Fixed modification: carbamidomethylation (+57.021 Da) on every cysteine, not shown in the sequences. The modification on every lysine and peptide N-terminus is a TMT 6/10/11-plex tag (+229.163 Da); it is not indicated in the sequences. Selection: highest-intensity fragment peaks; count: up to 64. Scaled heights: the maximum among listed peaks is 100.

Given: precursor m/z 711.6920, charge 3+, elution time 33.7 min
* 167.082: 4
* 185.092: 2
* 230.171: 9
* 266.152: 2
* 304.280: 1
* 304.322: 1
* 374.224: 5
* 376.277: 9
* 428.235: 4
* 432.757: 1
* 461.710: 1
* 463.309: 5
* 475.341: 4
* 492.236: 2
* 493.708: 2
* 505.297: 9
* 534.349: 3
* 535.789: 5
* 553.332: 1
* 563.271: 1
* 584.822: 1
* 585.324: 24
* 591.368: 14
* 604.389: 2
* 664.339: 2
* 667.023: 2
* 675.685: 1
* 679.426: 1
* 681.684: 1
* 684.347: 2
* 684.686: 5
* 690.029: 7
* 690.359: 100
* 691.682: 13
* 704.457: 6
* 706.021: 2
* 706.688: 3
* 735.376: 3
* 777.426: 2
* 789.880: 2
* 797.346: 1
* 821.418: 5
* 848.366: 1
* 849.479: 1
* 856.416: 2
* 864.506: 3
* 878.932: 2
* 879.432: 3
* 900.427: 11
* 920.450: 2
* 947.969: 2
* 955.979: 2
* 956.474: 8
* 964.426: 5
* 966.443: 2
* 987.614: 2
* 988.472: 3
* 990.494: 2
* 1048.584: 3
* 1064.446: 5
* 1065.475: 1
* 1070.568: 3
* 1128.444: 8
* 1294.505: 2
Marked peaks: nothing assigned
Call: none found
Precursor neutral mass: 2132.054 Da

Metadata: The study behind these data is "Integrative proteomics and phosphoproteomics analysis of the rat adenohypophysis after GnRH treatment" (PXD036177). The specimen is from Rattus norvegicus. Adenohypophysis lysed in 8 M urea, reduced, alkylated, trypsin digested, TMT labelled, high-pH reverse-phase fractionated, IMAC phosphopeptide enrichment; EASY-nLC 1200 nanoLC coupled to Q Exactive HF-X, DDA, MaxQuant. Sample details: material: adenohypophysis; multiplexed conditions: negative control and GnRH (gonadorelin) treated. Digested with trypsin. Peptide fragmentation: HCD.